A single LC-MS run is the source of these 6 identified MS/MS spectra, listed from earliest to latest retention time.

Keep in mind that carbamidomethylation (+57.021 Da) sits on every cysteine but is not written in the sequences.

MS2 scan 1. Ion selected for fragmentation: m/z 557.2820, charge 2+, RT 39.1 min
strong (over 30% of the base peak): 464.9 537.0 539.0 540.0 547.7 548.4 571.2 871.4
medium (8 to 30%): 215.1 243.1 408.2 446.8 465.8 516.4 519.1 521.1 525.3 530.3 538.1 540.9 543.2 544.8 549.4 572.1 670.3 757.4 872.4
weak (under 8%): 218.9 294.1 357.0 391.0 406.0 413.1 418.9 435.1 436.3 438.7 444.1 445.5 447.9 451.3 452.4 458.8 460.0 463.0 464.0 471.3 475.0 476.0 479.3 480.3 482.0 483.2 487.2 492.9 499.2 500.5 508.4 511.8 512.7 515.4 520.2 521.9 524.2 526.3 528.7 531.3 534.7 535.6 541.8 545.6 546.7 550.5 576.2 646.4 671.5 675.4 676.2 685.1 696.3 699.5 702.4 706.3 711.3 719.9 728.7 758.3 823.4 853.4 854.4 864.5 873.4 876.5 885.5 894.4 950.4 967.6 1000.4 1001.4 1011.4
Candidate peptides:
  IENSVYNFK - 99%
Peak labels: 294.1: y2; 408.2: y3; 571.2: y4; 670.3: y5; 757.4: y6; 871.4: y7; 1000.4: y8; 243.1: b2; 543.2: b5; 706.3: b6; 853.4: y7-H2O; 525.3: b5-H2O; 950.4: b8-NH3; 215.1: a2; 548.4: precursor-H2O++; 572.1: y4 isotope; 758.3: y6 isotope; 872.4: y7 isotope; 1001.4: y8 isotope

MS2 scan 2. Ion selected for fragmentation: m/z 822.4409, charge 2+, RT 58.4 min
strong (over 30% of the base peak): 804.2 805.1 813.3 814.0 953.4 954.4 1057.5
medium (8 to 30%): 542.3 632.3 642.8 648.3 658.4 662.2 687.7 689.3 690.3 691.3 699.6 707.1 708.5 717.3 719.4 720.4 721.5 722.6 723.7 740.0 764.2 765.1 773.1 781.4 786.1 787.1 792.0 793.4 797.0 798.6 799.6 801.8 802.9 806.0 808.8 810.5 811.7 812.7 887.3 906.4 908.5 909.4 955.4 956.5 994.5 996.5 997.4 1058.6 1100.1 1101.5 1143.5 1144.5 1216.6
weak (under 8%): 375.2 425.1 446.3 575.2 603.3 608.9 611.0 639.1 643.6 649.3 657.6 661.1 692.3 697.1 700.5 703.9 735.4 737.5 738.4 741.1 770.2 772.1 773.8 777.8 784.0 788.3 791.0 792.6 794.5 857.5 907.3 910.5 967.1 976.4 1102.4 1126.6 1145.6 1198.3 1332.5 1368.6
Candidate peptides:
  VVISTSPQWGAELTR - 90%
Peak labels: 1057.5: y9; 1144.5: y10; 1332.5: y12; 773.1: y14++; 1368.6: b13; 813.3: precursor-H2O++; 1058.6: y9 isotope; 1145.6: y10 isotope

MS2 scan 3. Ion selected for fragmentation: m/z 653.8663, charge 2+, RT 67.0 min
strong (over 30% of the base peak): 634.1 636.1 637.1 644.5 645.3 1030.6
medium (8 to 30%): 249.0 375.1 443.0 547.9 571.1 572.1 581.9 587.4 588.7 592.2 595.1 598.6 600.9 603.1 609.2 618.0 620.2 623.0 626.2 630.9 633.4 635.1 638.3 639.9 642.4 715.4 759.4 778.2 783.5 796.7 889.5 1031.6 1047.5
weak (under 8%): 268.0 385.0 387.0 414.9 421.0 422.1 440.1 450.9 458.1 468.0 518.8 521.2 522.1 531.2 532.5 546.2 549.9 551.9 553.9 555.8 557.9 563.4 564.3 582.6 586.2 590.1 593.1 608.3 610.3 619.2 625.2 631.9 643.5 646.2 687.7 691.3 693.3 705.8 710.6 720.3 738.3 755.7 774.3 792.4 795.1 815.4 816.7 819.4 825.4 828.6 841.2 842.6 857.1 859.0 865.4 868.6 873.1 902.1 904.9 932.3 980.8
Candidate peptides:
  YLSDLQVLDLK - 99%
Peak labels: 375.1: y3; 587.4: y5; 715.4: y6; 828.6: y7; 1030.6: y9; 592.2: b5; 720.3: b6; 819.4: b7; 932.3: b8; 1047.5: b9; 249.0: a2; 645.3: precursor-H2O++; 1031.6: y9 isotope

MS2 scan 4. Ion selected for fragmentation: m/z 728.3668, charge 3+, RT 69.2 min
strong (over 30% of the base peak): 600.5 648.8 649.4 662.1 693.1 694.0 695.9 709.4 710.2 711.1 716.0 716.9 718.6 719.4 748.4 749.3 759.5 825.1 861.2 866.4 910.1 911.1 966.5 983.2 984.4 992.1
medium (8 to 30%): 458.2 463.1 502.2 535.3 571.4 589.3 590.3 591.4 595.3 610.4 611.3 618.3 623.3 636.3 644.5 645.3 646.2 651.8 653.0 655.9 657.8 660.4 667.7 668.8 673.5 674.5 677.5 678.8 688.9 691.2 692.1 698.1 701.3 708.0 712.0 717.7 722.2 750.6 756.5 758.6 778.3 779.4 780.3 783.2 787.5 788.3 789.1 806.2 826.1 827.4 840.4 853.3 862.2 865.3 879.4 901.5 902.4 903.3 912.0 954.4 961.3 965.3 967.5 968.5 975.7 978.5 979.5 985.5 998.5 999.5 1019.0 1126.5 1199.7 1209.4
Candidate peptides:
  TVYVFGSTEPQLLNVDGESK - 90%
  TVYVFGSTEPQLLDVNGESK - 10%
The fragments do not clearly separate these candidates.
Peak labels (best match): 535.3: y5; 748.4: y7; 1199.7: y11; 600.5: y11++; 787.5: y15++; 992.1: y18++; 463.1: b4; 984.4: b9; 1209.4: b11; 662.1: b12++; 718.6: b13++; 825.1: b15++; 975.7: b18++; 1019.0: b19++; 709.4: b13-H2O++; 861.2: y8 or y16++; 966.5: b18-H2O++ or b9-H2O; 749.3: y7 isotope; 985.5: b9 isotope

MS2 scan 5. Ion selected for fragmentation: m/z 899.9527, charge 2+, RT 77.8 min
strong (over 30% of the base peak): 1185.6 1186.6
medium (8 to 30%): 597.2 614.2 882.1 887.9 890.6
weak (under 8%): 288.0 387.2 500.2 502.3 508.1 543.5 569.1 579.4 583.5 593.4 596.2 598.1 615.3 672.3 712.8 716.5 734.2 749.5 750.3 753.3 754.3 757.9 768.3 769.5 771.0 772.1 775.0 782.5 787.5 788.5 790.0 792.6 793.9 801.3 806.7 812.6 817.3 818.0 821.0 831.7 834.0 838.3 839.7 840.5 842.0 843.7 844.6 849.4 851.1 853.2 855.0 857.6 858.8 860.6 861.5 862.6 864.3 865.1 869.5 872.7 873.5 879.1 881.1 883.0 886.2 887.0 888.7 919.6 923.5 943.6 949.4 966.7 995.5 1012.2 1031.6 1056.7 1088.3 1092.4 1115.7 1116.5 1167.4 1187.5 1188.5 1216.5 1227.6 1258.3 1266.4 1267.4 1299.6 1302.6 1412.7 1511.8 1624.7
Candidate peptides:
  ADAENLPGPFDGLDVLR - 99%
Peak labels: 502.3: y4; 672.3: y6; 787.5: y7; 1031.6: y9; 1185.6: y11; 614.2: b6; 768.3: b8; 1511.8: b15; 1624.7: b16; 596.2: b6-H2O; 597.2: b6-NH3; 750.3: b8-H2O; 995.5: b10-NH3; 890.6: precursor-H2O++; 598.1: b6-NH3 isotope; 1186.6: y11 isotope

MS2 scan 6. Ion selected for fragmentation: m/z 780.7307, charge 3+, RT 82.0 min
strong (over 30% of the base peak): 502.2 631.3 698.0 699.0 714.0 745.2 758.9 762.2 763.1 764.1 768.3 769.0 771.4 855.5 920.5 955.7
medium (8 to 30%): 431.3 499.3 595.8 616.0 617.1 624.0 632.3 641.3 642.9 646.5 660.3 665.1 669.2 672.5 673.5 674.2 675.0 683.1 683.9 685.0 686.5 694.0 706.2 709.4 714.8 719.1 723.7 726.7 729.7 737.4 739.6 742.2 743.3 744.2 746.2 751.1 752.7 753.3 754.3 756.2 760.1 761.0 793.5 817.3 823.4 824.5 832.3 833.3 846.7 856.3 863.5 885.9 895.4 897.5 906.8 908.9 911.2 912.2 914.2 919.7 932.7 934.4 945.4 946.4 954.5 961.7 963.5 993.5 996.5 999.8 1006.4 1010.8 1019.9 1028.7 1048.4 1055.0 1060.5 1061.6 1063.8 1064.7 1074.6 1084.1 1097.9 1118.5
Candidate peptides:
  NVENLDVIDRLIEDAEAQQR - 98%
Peak labels: 431.3: y3; 502.2: y4; 631.3: y5; 817.3: y7; 946.4: y8; 665.1: y11++; 999.8: y17++; 897.5: b8; 641.3: b11++; 698.0: b12++; 762.2: b13++; 855.5: b15++; 955.7: b17++; 632.3: y5 isotope

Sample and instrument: The peptides come from proteins digested with trypsin. Dissociation method: CID. Expect fragment mass errors of up to 0.5 m/z.